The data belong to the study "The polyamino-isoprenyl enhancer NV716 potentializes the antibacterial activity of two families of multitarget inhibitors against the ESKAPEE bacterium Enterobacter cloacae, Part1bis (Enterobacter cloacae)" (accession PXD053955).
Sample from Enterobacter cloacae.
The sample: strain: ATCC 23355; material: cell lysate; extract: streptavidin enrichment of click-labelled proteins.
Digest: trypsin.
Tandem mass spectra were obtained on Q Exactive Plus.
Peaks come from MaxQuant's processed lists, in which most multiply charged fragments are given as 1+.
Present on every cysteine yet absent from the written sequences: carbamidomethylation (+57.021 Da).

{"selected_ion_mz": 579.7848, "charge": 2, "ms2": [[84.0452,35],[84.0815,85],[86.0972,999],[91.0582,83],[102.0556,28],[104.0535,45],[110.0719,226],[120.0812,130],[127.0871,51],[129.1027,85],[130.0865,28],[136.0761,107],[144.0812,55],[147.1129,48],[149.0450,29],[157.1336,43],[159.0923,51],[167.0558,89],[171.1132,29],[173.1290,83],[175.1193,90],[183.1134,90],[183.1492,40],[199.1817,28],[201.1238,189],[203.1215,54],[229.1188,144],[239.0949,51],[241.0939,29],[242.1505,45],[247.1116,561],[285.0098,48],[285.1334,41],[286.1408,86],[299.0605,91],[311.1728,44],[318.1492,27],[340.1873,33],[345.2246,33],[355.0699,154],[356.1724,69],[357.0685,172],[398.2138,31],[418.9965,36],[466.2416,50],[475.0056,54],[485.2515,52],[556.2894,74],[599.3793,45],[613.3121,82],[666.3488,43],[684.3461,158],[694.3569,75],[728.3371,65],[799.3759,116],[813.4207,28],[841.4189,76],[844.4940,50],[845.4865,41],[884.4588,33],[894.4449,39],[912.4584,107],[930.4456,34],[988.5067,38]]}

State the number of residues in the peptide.
11 residues in total.

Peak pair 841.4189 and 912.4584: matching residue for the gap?
Gap 71.0395: alanine (A), residue mass 71.0371.

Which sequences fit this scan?
LDGASLHFAPM
Posterior probability: 95%

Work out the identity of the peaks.
| m/z | ion |
|---|---|
| 86.0972 | Imm-L/I |
| 104.0535 | Imm-M |
| 110.0719 | Imm-H |
| 120.0812 | Imm-F |
| 201.1238 | a2 |
| 229.1188 | b2 |
| 247.1116 | y2 |
| 285.1334 | internal-HF |
| 286.1408 | b3 |
| 318.1492 | y3 |
| 356.1724 | internal-HFA |
| 485.2515 | internal-SLHF |
| 694.3569 | b7 |
| 841.4189 | b8 |
| 884.4588 | a9 |
| 894.4449 | b9-H2O |
| 912.4584 | b9 |
| 930.4456 | y9 |

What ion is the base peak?
The peak at m/z 86.0972 belongs to Imm-L/I, i.e. the immonium ion of leucine or isoleucine.

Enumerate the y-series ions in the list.
y2, y3 and y9.

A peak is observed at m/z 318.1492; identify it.
The signal at m/z 318.1492 is annotated y3: the last 3 residues (APM), charge 1+.

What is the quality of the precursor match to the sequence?
Expected m/z 579.7842; deviation +1.0 ppm.